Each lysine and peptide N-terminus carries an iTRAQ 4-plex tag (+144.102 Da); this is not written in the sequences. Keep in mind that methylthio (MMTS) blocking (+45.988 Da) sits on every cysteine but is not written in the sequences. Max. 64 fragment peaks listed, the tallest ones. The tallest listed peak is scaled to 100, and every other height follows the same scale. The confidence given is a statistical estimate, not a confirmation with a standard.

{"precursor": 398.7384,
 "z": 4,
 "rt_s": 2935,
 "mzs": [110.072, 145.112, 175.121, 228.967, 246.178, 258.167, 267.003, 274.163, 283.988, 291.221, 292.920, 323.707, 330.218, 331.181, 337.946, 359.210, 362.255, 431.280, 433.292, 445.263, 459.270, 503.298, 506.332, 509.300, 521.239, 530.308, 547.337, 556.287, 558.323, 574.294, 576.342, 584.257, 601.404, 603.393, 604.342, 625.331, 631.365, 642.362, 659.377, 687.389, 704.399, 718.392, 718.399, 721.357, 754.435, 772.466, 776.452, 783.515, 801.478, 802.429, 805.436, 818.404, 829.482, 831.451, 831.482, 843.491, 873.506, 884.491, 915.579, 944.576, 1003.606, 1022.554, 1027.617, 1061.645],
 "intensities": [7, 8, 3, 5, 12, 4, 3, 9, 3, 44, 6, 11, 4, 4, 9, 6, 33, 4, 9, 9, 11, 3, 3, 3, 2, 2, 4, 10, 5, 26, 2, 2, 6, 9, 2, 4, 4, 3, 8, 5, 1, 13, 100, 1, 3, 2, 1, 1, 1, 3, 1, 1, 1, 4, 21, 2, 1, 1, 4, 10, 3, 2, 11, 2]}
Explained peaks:
* 291.221 = y1
* 362.255 = y2
* 433.292 = y3
* 547.337 = y4
* 331.181 = b2
* 718.399 = b4
* 831.482 = b5
* 944.576 = b6
* 530.308 = y4-NH3
* 631.365 = y5-NH3
* 1027.617 = b7-H2O
* 642.362 = b10-H2O++
Putative peptide: EGKDILTNAAK 99%
Modified residues: only the fixed ones
Formula: C61[13C]9H122N17[15N]3O21
Calculated mass: 1590.9306 Da
Precursor error: -3.9 ppm
Explained intensity: 49%
Backbone bonds with an ion: 8 of 10
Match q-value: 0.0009
From protein: Ribulose bisphosphate carboxylase large chain 1 (cbbL1, P0C916)
Position in protein: 433-443
Species: Acidithiobacillus ferrooxidans

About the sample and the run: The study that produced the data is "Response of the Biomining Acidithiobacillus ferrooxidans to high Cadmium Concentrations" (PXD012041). The sample under study is from Acidithiobacillus ferrooxidans ATCC 53993. Digested with trypsin. Acquisition instrument: TripleTOF 5600.